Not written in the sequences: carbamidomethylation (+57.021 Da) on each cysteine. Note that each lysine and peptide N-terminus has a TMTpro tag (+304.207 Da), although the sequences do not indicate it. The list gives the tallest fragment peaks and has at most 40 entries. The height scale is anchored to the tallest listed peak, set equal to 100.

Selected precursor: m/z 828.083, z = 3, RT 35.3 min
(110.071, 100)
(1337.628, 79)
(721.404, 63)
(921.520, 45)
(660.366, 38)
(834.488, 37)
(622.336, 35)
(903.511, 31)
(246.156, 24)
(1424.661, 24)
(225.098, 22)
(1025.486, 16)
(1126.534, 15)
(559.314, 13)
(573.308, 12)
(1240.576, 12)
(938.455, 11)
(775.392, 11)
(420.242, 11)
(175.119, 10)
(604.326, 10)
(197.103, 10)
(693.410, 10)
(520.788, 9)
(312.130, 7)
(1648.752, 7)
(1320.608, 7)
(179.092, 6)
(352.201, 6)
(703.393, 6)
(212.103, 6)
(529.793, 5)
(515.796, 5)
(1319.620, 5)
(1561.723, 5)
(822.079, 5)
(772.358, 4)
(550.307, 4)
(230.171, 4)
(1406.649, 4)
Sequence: DTTVISHSPNTSYDTALEAR
Posterior probability: 0.99
Modifications: only the fixed ones; Formula: C99[13C]7H169N27[15N]2O39; Matched intensity: 96%; Bonds covered: 16 of 19; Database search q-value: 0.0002; From protein: Angiomotin (AMOT, Q4VCS5); Observed mass: 2481.227 Da
Identified fragments:
110.071,H immonium
175.119,y_1
197.103,internal-SH-CO
212.103,internal-PN
225.098,internal-SH
246.156,y_2
312.130,internal-SHS
420.242,b_1
520.788,b_7-H2O^2
529.793,b_7^2
559.314,y_5
573.308,b_8^2
604.326,b_3-H2O
622.336,b_3
660.366,y_6
693.410,a_4
703.393,b_4-H2O
721.404,b_4
772.358,y_14-H2O^2
775.392,y_7
822.079,prec-H2O^3
834.488,b_5
903.511,b_6-H2O
921.520,b_6
938.455,y_8
1025.486,y_9
1126.534,y_10
1240.576,y_11
1319.620,y_12-H2O
1320.608,y_12-NH3
1337.628,y_12
1406.649,y_13-H2O
1424.661,y_13
1561.723,y_14
1648.752,y_15

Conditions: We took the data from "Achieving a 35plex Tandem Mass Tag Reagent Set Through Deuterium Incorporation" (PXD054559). The sample was sourced from Homo sapiens. The sample: material: cells. The protease used was trypsin. Peptides were fragmented with HCD.